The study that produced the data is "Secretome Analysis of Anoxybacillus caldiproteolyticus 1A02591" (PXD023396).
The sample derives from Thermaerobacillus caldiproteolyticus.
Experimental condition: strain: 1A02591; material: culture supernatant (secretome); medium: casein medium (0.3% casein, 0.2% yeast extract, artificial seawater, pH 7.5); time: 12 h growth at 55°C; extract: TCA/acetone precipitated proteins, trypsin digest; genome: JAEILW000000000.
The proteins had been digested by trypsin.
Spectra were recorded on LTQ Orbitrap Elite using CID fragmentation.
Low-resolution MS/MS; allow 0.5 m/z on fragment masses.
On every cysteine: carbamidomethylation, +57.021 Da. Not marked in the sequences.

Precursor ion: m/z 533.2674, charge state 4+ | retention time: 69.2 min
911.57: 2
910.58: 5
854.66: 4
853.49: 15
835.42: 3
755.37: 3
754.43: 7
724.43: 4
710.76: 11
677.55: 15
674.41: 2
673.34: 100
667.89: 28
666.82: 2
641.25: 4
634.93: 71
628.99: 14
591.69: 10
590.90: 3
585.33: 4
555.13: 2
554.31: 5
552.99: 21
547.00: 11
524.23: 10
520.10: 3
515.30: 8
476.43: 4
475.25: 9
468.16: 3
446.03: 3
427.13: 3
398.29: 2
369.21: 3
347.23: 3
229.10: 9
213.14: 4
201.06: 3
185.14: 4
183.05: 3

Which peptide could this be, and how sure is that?
* IDMDVHTGTHIDAPLHMVK [0.99]

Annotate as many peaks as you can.
  201.06 a2
  229.10 b2
  475.25 b4
  476.43 b4 M+1
  547.00 y15-H2O^3+ or y15-NH3^3+
  552.99 y15^3+
  554.31 b10^2+
  628.99 b17^3+ or y17-H2O^3+
  634.93 y17^3+
  673.34 y18^3+
  710.76 y13^2+
  724.43 y6
  910.58 y8
  911.57 y8 M+1

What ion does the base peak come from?
The ion y18^3+ accounts for m/z 673.34: the last 18 residues (DMDVHTGTHIDAPLHMVK), charge 3+.

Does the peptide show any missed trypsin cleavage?
There are none.

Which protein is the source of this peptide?
Kynurenine formamidase (HNR31_000105, A0A7W0BWW4), residues 40 to 58.

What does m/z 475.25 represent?
m/z 475.25 is labelled b4, which refers to the first 4 residues (IDMD), charge 1+.